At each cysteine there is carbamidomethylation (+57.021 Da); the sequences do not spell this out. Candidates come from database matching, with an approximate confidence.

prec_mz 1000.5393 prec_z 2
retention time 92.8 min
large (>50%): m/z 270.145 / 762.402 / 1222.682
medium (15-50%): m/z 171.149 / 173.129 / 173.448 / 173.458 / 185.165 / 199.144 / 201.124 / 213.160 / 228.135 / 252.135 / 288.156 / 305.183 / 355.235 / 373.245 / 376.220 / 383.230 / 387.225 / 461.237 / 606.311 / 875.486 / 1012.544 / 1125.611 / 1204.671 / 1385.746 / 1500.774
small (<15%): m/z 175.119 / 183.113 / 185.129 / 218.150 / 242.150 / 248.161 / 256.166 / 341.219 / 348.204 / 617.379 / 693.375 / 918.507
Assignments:
y2 +TK	248.161
y3 +G	305.183
y4 +A	376.220
y6 +TE	606.311
y8 +GV	762.402
y9 +L	875.486
y10 +H	1012.544
y12 +PL	1222.682
y13 +Y	1385.746
y13++	693.375
y14 +D	1500.774
b2 +IS	201.124
b3 +S	288.156
y12-H2O	1204.671
b2-H2O	183.113
b3-H2O	270.145
b4-H2O	383.230
a2	173.129
internal LV-CO	185.165
internal LV	213.160
internal PLH	348.204
internal SSLV	387.225
internal PLHLGV	617.379
Best candidate: ISSLVDYPLHLGVTEAGTK
Reliability: very strong
Other possibilities: none
Modified residues: none | Formula: C90H146N22O29 | Calculated monoisotopic mass: 1999.0626 Da | Cleavages seen: 12 of 18 | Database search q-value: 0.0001 | From protein: 4-hydroxy-3-methylbut-2-en-1-yl diphosphate synthase (flavodoxin) (ispG, Q8RG40)

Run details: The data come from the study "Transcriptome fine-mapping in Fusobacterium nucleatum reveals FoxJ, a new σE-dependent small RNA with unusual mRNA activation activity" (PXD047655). The biological source of the sample is Fusobacterium nucleatum subsp. nucleatum ATCC 23726. The protein sample was treated with trypsin for digestion. The peptide ions were fragmented by HCD; the mass spectrometer was Orbitrap Fusion.